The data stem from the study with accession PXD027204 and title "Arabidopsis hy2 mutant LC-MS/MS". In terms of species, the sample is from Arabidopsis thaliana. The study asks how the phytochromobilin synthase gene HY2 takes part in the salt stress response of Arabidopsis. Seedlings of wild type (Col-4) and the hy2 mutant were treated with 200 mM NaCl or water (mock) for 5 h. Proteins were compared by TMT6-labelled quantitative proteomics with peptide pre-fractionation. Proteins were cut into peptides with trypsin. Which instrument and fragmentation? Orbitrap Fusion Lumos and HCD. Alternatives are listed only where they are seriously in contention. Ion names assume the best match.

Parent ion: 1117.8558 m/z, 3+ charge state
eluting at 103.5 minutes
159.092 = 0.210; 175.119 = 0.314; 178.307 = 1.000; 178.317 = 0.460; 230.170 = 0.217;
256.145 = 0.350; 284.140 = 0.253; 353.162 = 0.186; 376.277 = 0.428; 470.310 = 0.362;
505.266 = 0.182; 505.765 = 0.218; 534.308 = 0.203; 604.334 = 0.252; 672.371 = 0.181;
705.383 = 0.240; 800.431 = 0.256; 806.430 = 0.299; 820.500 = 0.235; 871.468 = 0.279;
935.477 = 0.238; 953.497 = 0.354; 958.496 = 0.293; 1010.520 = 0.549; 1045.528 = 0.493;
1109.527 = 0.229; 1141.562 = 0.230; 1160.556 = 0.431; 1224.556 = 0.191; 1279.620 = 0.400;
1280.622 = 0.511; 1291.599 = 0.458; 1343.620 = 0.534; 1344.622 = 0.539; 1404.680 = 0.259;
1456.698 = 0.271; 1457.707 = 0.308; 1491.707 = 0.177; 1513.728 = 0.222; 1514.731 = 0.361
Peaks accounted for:
m/z 159.092: imm W
m/z 175.119: y1
m/z 230.170: whole tag
m/z 470.310: y4-CH4SO
m/z 505.266: b2
m/z 534.308: y4
m/z 604.334: b3
m/z 672.371: y6-CH4SO
m/z 705.383: b4
m/z 800.431: y7-CH4SO
m/z 806.430: b5
m/z 871.468: y8-CH4SO
m/z 953.497: b6
m/z 958.496: y9-CH4SO
m/z 1010.520: b7
m/z 1045.528: y10-CH4SO
m/z 1109.527: y10
m/z 1141.562: b8
m/z 1160.556: y11-CH4SO
m/z 1224.556: y11
m/z 1279.620: b10-CH4SO
m/z 1280.622: b10-CH4SO isotope
m/z 1291.599: y12-CH4SO
m/z 1343.620: b10
m/z 1344.622: b10 isotope
m/z 1404.680: y13-CH4SO
m/z 1456.698: b11
m/z 1457.707: b11 isotope
m/z 1491.707: y14-CH4SO
m/z 1513.728: b12
m/z 1514.731: b12 isotope
Candidates, best first:
- [+229.1629]-QM[+15.9949]VTTFGMSDIGPWSLMDSSAQSDVIM[+15.9949]R 99%
Modified residues: a TMT 6/10/11-plex tag on the N-terminus, oxidation on M2 and oxidation on M27
Calculated monoisotopic mass: 3350.5494 Da
Share of listed intensity explained: 74%
Bonds covered: 14 of 27
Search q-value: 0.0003